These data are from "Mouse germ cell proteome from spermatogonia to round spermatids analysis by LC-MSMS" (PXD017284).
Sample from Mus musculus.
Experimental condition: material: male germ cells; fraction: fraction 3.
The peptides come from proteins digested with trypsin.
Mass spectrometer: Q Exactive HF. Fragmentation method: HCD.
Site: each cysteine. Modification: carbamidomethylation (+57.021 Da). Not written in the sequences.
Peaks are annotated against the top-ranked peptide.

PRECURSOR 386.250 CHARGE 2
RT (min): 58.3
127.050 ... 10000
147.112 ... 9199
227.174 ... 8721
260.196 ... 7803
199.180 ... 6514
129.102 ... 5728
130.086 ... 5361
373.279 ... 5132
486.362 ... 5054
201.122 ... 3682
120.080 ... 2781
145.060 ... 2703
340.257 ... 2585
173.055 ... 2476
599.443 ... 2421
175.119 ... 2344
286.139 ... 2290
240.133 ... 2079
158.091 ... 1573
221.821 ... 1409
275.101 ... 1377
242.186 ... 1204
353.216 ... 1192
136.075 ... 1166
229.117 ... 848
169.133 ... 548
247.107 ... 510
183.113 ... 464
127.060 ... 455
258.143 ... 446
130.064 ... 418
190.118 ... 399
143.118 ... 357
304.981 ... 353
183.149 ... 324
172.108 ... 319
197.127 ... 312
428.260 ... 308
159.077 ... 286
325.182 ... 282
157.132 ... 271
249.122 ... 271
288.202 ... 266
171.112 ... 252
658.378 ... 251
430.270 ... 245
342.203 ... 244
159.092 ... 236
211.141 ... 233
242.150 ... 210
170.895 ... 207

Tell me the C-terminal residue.
Lysine [K].

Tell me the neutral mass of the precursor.
770.485 Da, i.e. (m/z − 1.00728) × 2.

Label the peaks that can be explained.
147.112 = y1 +K | 260.196 = y2 +L | 373.279 = y3 +L | 486.362 = y4 +L | 599.443 = y5 +L | 173.055 = b2 +GD | 286.139 = b3 +L | 129.102 = y1-H2O | 130.086 = y1-NH3 | 242.186 = y2-H2O | 145.060 = a2 | 258.143 = a3 | 199.180 = int LL-CO | 201.122 = int DL-CO | 227.174 = int LL | 229.117 = int DL | 340.257 = int LLL | 342.203 = int DLL

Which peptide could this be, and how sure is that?
GDLLLLK
Posterior probability: 98%
Not ruled out: nothing close

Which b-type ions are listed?
b2 and b3.

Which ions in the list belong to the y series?
y1, y2, y3, y4 and y5.